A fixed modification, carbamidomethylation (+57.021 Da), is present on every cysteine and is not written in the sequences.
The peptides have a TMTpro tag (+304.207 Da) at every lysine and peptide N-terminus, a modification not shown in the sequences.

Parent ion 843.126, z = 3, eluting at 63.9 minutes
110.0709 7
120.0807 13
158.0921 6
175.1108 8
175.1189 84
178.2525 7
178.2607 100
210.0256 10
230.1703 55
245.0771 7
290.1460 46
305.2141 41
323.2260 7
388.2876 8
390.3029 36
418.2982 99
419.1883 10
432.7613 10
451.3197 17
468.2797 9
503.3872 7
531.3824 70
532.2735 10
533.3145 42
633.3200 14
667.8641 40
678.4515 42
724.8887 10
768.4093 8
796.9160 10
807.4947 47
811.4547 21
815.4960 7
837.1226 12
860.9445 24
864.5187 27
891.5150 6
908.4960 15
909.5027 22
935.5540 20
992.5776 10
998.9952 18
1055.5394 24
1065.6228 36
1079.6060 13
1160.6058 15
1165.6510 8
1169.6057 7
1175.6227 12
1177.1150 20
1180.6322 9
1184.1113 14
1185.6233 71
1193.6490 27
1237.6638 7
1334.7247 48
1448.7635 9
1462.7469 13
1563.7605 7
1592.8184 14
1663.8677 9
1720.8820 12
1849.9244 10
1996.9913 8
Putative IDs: {"LLFEGAGSNPGDKTLEDR": "99%"}
Mods: only the fixed ones
Calculated mass: 2526.3575 Da
Bonds covered: 16 of 17
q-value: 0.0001
Protein match: V-type proton ATPase subunit d 1 (Atp6v0d1, P51863)
Protein positions: 276-293
Protein's organism: Mus musculus
Assignments:
175.1189 → y1+ +R
290.1460 → y2+ +D
419.1883 → y3+ +E
532.2735 → y4+ +L
633.3200 → y5+ +T
1065.6228 → y6+ +K
533.3145 → y6++
1237.6638 → y8+ +GD
1334.7247 → y9+ +P
667.8641 → y9++
1448.7635 → y10+ +N
724.8887 → y10++
768.4093 → y11++ +S
1592.8184 → y12+ +G
796.9160 → y12++
1663.8677 → y13+ +A
1720.8820 → y14+ +G
860.9445 → y14++
1849.9244 → y15+ +E
1996.9913 → y16+ +F
998.9952 → y16++
1055.5394 → y17++ +L
418.2982 → b1+ +L
531.3824 → b2+ +L
678.4515 → b3+ +F
807.4947 → b4+ +E
864.5187 → b5+ +G
935.5540 → b6+ +A
992.5776 → b7+ +G
1079.6060 → b8+ +S
1193.6490 → b9+ +N
1462.7469 → b12+ +PGD
158.0921 → y1-NH3+
390.3029 → a1+
503.3872 → a2+
1165.6510 → a9+
837.1226 → p-H2O+++
245.0771 → internal ED
120.0807 → F immonium
305.2141 → tag ion

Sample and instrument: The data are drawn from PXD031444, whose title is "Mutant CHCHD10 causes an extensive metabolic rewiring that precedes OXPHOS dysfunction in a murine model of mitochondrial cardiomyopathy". Species of origin: Mus musculus. Sample details: material: heart. For digestion, trypsin was used. Which instrument and fragmentation? Orbitrap Fusion Lumos and HCD.